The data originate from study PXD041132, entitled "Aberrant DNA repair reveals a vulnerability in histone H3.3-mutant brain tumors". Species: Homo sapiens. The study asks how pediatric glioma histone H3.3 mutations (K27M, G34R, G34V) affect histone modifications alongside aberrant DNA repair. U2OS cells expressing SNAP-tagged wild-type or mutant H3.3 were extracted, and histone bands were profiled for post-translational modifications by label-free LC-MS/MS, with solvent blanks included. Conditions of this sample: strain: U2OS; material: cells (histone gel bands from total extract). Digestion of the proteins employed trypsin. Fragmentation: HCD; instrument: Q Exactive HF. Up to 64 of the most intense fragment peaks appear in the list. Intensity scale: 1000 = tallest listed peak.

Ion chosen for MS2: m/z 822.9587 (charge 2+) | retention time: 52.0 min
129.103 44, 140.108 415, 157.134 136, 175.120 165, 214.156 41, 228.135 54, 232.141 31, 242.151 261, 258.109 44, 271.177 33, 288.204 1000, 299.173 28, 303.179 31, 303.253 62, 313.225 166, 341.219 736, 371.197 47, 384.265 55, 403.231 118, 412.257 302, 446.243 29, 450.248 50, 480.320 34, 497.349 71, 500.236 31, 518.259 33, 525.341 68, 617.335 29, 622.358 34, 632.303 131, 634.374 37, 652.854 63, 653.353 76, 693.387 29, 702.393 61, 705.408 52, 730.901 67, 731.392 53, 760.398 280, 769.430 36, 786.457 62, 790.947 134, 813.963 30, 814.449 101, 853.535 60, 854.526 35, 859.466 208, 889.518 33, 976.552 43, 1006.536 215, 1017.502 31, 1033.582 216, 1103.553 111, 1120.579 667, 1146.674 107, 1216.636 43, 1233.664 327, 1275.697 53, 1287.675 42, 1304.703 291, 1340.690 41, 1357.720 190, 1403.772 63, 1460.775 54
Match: K[Propionyl]GVAINFVKNDDIR
P(correct): 0.85
Alternative assignments: anything else, probability 0.15
Molecular formula: C73H121N21O22; Share of listed intensity explained: 79%; Cleavages seen: 13 of 13; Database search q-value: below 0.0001; Protein match: Eukaryotic initiation factor 4A-III (EIF4A3, P38919); Protein positions: 374-387; Protein's organism: Homo sapiens; Precursor neutral mass: 1643.903 Da; Order not fixed by the main ion series: none
Fragment matches:
157.134: a1
175.120: y1
214.156: a2
228.135: internal IN
242.151: b2
271.177: y2-NH3
288.204: y2
299.173: internal AIN
313.225: a3
341.219: b3
384.265: a4
403.231: y3
412.257: b4
446.243: internal AINF
497.349: a5
518.259: y4
525.341: b5
617.335: y10^2
622.358: b6-NH3
632.303: y5
652.854: y11^2
653.353: y11^2+i
693.387: y12-H2O^2
702.393: y12^2
730.901: y13^2
760.398: y6
769.430: b7-NH3
786.457: b7
814.449: parent-NH3^2
859.466: y7
1006.536: y8
1103.553: y9-NH3
1120.579: y9
1216.636: y10-NH3
1233.664: y10
1287.675: y11-NH3
1304.703: y11
1340.690: b12-NH3
1357.720: b12
1403.772: y12